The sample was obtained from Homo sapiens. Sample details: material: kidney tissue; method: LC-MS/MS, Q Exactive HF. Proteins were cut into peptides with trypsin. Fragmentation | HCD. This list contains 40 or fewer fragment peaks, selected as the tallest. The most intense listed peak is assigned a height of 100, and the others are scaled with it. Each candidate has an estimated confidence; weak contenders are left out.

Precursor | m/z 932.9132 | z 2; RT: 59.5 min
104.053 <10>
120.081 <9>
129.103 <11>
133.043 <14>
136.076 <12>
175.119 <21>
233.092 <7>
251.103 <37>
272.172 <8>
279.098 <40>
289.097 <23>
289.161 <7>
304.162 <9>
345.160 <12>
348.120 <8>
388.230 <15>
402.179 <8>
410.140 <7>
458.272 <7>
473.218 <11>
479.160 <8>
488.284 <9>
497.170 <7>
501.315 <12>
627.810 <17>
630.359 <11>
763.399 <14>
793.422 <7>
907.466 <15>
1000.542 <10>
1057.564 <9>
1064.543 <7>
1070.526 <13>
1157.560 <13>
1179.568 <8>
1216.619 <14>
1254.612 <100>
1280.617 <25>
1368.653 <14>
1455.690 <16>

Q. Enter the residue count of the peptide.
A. 15 amino acid residues.

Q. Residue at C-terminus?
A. Arginine, written R.

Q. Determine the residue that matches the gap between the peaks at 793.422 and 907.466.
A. With a residue mass of 114.043, asparagine (N) matches the gap of 114.044.

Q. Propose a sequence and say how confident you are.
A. N[Deamidated]YMSNPSYNYEIVNR (99%)

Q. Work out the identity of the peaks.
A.
175.12,y1
289.16,y2
388.23,y3
501.32,y4
630.36,y5
793.42,y6
907.47,y7
1070.53,y8
1157.56,y9
1254.61,y10
627.81,y10^2+
1368.65,y11
1455.69,y12
279.10,b2
410.14,b3
497.17,b4
479.16,b4-H2O
251.10,a2
104.05,M immonium
136.08,Y immonium